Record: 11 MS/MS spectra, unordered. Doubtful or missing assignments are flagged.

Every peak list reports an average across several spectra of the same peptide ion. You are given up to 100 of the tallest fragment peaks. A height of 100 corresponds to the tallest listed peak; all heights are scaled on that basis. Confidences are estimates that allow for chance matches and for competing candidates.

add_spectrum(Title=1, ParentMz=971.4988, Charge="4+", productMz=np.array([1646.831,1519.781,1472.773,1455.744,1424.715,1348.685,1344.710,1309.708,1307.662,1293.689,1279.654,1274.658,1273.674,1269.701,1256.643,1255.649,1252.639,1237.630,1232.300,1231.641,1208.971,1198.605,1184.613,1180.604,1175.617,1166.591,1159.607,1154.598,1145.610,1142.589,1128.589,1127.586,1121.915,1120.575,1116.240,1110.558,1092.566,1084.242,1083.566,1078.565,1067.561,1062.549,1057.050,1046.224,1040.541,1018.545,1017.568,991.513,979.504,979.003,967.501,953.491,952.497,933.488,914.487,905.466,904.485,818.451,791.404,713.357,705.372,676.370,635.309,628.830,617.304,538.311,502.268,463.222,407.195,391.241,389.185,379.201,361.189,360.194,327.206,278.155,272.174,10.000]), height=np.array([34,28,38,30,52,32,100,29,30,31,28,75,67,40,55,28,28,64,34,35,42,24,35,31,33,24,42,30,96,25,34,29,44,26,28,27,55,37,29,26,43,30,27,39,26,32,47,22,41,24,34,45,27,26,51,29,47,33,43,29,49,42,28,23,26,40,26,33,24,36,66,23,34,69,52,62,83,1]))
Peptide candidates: {"TASFLDIYIERDFKAGVLNEQQAQELIDHFIMK": 0.99}
Explained intensity: 47%; Cleavages seen: 16 of 32; Protein's organism: Escherichia coli
Peaks accounted for:
278.155	y2
327.206	internal VLN
379.201	a4
389.185	b4-H2O
391.241	y3
407.195	b4
463.222	internal SFLD
502.268	b5-H2O
538.311	y4
617.304	b6-H2O
628.830	y10-NH3++
635.309	b6
905.466	b16-H2O++
979.003	y16++
979.504	y16++ isotope
991.513	y25+++
1057.050	y18++
1083.566	y27+++
1092.566	y19++
1121.915	y28+++
1128.589	y9-NH3
1145.610	y9
1159.607	y29+++
1237.630	y31+++
1255.649	y10-H2O
1256.643	y10-NH3
1273.674	y10
1274.658	y10 isotope
1344.710	y11
1424.715	b12
1455.744	y12-NH3
1472.773	y12

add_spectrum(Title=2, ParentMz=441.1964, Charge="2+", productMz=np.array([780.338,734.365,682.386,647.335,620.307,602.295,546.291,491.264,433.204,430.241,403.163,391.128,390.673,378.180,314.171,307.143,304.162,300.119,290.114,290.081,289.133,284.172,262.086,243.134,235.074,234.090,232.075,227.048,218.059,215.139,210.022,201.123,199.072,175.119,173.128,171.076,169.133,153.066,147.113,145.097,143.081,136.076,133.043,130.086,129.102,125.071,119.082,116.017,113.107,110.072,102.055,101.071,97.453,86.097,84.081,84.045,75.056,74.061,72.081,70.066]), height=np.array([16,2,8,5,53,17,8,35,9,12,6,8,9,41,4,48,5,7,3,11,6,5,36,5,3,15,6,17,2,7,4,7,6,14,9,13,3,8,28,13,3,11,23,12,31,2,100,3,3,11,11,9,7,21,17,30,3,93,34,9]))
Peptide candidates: {"TC(cam)ELAC(cam)K": 0.99}
Explained intensity: 62%; Cleavages seen: 6 of 6
Peaks accounted for:
74.061	a1
84.045	E-H2O immonium
84.081	K-NH3 immonium
86.097	L/I immonium
102.055	E immonium
129.102	y1-H2O
130.086	y1-NH3
133.043	C(cam) immonium
147.113	y1
215.139	internal EL-CO
232.075	internal AC(cam)
234.090	a2
243.134	internal EL
262.086	b2
289.133	y2-H2O
290.081	internal C(cam)E
290.114	y2-NH3
307.143	y2
314.171	internal ELA
378.180	y3
390.673	y6++
391.128	b3
403.163	internal C(cam)EL
491.264	y4
602.295	y5-H2O
620.307	y5
780.338	y6

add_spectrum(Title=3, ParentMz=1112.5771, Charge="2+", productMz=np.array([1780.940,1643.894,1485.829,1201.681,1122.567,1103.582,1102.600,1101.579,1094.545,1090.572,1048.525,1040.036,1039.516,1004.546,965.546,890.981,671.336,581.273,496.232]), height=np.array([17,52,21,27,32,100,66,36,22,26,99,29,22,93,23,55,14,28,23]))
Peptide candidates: {"TDAGVHGTGQVVHFETTALRK": 0.90}
Explained intensity: 68%; Cleavages seen: 8 of 20; Protein's organism: Escherichia coli
Peaks accounted for:
581.273	b6
890.981	y16++
965.546	y8
1004.546	y19++
1039.516	b20++
1102.600	y9
1103.582	prec-H2O++
1122.567	b12
1201.681	y10
1485.829	y13
1643.894	y15
1780.940	y16

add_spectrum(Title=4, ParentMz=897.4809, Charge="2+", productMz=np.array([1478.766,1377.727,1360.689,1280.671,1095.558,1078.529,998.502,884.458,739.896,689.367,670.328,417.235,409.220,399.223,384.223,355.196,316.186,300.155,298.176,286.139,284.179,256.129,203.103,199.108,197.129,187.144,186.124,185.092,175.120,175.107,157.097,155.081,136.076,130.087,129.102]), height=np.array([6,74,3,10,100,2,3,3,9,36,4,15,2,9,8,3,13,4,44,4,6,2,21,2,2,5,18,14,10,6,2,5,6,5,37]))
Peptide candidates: {"TTLTPGKPNTLNFYAR": 0.99}
Explained intensity: 86%; Cleavages seen: 10 of 15; Protein's organism: Escherichia coli
Peaks accounted for:
136.076	Y immonium
155.081	internal PG
175.107	a2
175.120	y1
185.092	b2-H2O
186.124	internal GK
199.108	internal TP
203.103	b2
256.129	internal TPG
298.176	b3-H2O
316.186	b3
384.223	internal TPGK
399.223	b4-H2O
409.220	y3
417.235	b4
670.328	y5
689.367	y12++
739.896	y13++
884.458	y7
998.502	y8
1078.529	y9-NH3
1095.558	y9
1280.671	y11
1360.689	y12-NH3
1377.727	y12
1478.766	y13

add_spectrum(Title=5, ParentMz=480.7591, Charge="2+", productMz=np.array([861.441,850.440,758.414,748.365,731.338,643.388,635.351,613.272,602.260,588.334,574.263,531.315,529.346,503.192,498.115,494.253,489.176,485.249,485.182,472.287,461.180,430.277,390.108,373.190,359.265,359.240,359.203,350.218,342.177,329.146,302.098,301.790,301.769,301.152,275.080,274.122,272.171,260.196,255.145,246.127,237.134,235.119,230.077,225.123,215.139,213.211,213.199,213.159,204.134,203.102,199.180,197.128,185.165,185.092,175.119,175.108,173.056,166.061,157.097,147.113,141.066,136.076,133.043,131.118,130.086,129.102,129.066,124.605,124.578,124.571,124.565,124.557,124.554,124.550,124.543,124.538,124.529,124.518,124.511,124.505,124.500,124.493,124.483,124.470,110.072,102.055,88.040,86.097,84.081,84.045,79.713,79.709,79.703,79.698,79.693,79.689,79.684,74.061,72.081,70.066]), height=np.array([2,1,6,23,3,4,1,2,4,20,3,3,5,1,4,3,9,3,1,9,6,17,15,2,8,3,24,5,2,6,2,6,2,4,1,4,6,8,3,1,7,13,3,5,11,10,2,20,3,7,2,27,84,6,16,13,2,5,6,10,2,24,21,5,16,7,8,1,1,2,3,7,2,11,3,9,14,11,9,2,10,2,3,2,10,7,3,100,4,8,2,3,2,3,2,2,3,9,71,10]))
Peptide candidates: {"TTDNVAALR": 0.99}
Explained intensity: 29%; Cleavages seen: 6 of 8; Protein's organism: Escherichia coli
Peaks accounted for:
72.081	V immonium
74.061	a1
86.097	L/I immonium
88.040	D immonium
175.108	a2
175.119	y1
185.092	b2-H2O
203.102	b2
329.146	internal DNV
359.240	y3
430.277	y4
529.346	y5
643.388	y6
758.414	y7

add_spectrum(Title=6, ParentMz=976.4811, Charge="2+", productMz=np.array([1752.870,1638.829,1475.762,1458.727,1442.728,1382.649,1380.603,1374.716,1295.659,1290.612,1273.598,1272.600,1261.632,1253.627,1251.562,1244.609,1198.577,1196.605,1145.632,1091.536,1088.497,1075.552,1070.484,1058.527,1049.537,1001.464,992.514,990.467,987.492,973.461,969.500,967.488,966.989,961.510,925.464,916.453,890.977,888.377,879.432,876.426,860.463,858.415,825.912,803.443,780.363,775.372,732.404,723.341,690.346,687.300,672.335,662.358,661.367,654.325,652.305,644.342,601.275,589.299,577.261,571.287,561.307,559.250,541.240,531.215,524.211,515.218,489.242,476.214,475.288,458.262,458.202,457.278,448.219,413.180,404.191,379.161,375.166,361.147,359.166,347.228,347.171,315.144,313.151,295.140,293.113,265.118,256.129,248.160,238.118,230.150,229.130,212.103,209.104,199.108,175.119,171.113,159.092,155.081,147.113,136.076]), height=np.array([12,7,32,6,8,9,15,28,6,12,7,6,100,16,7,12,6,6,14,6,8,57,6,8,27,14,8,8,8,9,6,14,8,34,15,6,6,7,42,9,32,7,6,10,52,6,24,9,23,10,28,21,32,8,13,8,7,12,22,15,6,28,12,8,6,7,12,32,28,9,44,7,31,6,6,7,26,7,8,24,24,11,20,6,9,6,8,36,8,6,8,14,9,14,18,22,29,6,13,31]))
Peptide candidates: {"TPGGYTIWN(deam)TGAAWQVTK": 0.99}
Explained intensity: 48%; Cleavages seen: 16 of 17; Protein's organism: Escherichia coli
Peaks accounted for:
136.076	Y immonium
147.113	y1
155.081	internal PG
159.092	W immonium
171.113	a2
199.108	b2
212.103	internal PGG
230.150	y2-H2O
238.118	b3-H2O
248.160	y2
256.129	b3
265.118	internal YT
295.140	b4-H2O
313.151	b4
315.144	internal WQ
347.228	y3
375.166	internal PGGY
379.161	internal GGYT
448.219	a5
457.278	y4-H2O
458.202	b5-H2O
458.262	y4-NH3
475.288	y4
476.214	b5
559.250	b6-H2O
577.261	b6
589.299	internal PGGYTI
644.342	y5-NH3
661.367	y5
662.358	a7
672.335	b7-H2O
690.346	b7
732.404	y6
803.443	y7
858.415	b8-H2O
860.463	y8
876.426	b8
961.510	y9
1058.527	y10-H2O
1244.609	y11-H2O
1458.727	y13-H2O

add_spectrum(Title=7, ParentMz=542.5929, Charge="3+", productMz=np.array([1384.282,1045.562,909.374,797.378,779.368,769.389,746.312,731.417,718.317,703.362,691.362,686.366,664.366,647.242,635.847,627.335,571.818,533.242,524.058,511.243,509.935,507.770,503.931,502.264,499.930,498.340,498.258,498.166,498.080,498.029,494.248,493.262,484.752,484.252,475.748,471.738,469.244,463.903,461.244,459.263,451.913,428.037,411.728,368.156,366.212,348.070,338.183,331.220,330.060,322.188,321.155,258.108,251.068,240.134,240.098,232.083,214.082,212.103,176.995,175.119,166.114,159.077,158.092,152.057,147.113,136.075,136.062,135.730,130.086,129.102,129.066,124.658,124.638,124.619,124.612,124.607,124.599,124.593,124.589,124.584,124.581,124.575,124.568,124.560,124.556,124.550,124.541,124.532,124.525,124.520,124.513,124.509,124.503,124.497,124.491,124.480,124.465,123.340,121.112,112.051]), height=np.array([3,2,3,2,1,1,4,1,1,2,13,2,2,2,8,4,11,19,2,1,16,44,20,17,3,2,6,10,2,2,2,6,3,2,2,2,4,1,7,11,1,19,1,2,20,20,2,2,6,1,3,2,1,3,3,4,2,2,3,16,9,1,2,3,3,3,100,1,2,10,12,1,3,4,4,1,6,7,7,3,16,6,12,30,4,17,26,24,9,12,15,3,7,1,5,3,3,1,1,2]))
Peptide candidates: {"S(ph)STQKPADVTAERR": 0.60, "SS(ph)TQKPADVTAERR": 0.35}
Same sequence; the site is what is uncertain.
Protein's organism: Escherichia coli
Peaks accounted for, taking the likeliest candidate:
158.092	y1-NH3
166.114	y2++
175.119	y1
258.108	b3-H3PO4
331.220	y2
366.212	y6++
507.770	y9++
509.935	prec-H3PO4+++
571.818	y10++
627.335	y11-NH3++
635.847	y11++
686.366	y12++
731.417	y6
797.378	b8-H3PO4

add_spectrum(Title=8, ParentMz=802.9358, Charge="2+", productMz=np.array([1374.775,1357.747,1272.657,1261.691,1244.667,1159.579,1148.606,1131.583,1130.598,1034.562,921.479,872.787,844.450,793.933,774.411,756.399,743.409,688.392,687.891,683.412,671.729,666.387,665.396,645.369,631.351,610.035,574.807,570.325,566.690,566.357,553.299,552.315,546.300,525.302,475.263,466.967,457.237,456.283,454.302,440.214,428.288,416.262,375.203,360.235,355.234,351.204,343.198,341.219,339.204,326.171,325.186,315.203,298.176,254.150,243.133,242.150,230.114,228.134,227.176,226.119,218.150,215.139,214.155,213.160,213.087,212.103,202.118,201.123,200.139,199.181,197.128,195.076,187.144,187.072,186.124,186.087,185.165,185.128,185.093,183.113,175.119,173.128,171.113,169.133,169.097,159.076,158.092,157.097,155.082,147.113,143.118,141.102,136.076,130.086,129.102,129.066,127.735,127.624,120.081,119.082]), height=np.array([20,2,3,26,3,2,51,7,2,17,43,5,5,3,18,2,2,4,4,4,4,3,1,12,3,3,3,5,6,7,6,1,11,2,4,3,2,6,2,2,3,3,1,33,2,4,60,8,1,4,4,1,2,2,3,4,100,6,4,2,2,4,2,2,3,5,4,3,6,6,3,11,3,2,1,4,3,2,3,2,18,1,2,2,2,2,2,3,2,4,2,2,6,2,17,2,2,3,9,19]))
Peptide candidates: {"TQLIN(deam)LFEVADGKR": 0.95}
Explained intensity: 57%; Cleavages seen: 11 of 13; Protein's organism: Escherichia coli
Peaks accounted for:
120.081	F immonium
143.118	internal VA-CO
158.092	y1-NH3
159.076	internal AD-CO
171.113	internal VA
175.119	y1
186.124	internal GK
187.072	internal AD
199.181	internal LI-CO
202.118	a2
212.103	b2-H2O
213.087	b2-NH3
214.155	internal QL-CO
227.176	internal LI
230.114	b2
242.150	internal QL
315.203	a3
325.186	b3-H2O
326.171	b3-NH3
343.198	b3
355.234	internal QLI
360.235	y3
428.288	a4
456.283	b4
475.263	y4
546.300	y5
553.299	b5-H2O
645.369	y6
666.387	b6-H2O
743.409	y13-H2O++
756.399	y7-H2O
774.411	y7
793.933	prec-H2O++
921.479	y8
1034.562	y9
1131.583	y10-H2O
1244.667	y11-H2O
1357.747	y12-H2O

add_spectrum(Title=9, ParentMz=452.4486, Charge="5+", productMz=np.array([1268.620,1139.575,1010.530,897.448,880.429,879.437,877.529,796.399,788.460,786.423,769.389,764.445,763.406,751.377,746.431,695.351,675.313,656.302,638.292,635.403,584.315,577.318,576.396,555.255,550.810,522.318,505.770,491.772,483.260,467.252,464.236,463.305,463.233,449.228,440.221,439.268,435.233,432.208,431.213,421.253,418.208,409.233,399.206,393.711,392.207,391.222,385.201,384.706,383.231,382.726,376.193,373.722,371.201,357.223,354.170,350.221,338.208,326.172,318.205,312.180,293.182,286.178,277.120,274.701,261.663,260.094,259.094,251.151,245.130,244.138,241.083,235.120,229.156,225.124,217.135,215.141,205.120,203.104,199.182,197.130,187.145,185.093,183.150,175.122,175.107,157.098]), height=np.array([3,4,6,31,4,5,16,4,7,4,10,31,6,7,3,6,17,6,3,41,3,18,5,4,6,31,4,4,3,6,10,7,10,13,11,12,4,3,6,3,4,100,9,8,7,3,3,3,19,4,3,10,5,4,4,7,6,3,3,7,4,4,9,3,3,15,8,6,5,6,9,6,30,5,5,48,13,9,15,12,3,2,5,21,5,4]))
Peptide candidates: {"TTNTHTLQIEEILELLPHR": 0.99}
Explained intensity: 63%; Cleavages seen: 15 of 18; Protein's organism: Escherichia coli
Peaks accounted for:
175.107	a2
175.122	y1
185.093	b2-H2O
187.145	internal TL-CO
197.130	internal TL-H2O
203.104	b2
205.120	y3++
215.141	internal TL
235.120	internal PH
241.083	internal EE-H2O
259.094	internal EE
261.663	y4++
293.182	y7+++
312.180	y2
318.205	y5++
371.201	internal QIE
373.722	y6-H2O++
376.193	b7-H2O++
382.726	y6++
385.201	b7++
391.222	y3-H2O
392.207	y3-NH3
409.233	y3
439.268	y7++
440.221	b8-H2O++
449.228	b8++
505.770	b9++
522.318	y4
555.255	b5
635.403	y5
638.292	b6-H2O
656.302	b6
746.431	y6-H2O
751.377	b7-H2O
764.445	y6
769.389	b7
877.529	y7
879.437	b8-H2O
880.429	b8-NH3
897.448	b8
1010.530	b9
1139.575	b10
1268.620	b11

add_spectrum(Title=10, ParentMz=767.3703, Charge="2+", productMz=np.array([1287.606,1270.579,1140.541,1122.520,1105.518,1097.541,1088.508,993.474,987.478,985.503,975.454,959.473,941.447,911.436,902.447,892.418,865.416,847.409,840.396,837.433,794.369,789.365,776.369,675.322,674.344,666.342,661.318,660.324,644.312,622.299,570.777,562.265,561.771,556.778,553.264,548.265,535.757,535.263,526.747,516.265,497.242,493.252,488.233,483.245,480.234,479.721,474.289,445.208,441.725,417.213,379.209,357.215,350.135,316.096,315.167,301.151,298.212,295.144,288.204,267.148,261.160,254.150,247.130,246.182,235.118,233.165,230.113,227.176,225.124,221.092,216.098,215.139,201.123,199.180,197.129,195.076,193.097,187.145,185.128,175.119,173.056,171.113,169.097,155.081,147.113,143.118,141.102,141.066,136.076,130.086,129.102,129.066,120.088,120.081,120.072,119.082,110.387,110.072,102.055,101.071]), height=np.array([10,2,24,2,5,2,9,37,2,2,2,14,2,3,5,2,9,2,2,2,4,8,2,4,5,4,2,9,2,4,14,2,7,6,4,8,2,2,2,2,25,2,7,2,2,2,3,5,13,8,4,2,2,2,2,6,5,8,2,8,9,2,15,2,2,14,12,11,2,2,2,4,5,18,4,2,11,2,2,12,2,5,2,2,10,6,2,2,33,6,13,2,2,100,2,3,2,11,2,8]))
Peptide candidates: {"TQAPHSATAQFFIN(deam)": 0.99}
Explained intensity: 52%; Cleavages seen: 9 of 13; Protein's organism: Escherichia coli
Peaks accounted for:
101.071	Q immonium
110.072	H immonium
120.081	F immonium
141.102	internal AP-CO
169.097	internal AP
230.113	b2
233.165	internal FI-CO
235.118	internal PH
247.130	y2
261.160	internal FI
267.148	internal FF-CO
295.144	internal FF
301.151	b3
488.233	b10-H2O++
497.242	b10++
535.263	b5
561.771	b11-H2O++
562.265	b11-NH3++
570.777	b11++
622.299	b6
644.312	b12++
675.322	b7-H2O
776.369	b8-H2O
794.369	b8
837.433	a9
847.409	b9-H2O
865.416	b9
975.454	b10-H2O
993.474	b10
1122.520	b11-H2O
1140.541	b11
1270.579	b12-NH3
1287.606	b12

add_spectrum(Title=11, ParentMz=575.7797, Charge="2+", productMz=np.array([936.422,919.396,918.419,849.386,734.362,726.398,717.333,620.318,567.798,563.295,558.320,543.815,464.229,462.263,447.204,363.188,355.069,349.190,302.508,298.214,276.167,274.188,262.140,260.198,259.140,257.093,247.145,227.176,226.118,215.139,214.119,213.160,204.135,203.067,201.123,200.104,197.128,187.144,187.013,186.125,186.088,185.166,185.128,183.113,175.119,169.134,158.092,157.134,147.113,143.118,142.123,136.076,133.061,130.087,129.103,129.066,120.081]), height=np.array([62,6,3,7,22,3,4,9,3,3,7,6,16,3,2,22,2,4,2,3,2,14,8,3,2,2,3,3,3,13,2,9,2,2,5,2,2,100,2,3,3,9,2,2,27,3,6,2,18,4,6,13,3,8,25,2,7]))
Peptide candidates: {"TISDNGVGMTR": 0.99}
Explained intensity: 59%; Cleavages seen: 8 of 10; Protein's organism: Escherichia coli
Peaks accounted for:
158.092	y1-NH3
175.119	y1
183.113	internal IS-H2O
187.144	a2
197.128	b2-H2O
201.123	internal IS
203.067	internal SD
214.119	internal GVG
215.139	b2
259.140	y2-NH3
276.167	y2
447.204	y4-NH3
464.229	y4
563.295	y5
620.318	y6
717.333	y7-NH3
734.362	y7
849.386	y8
918.419	y9-H2O
919.396	y9-NH3
936.422	y9

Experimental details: Derived from Escherichia coli. The data were collected using HCD fragmentation.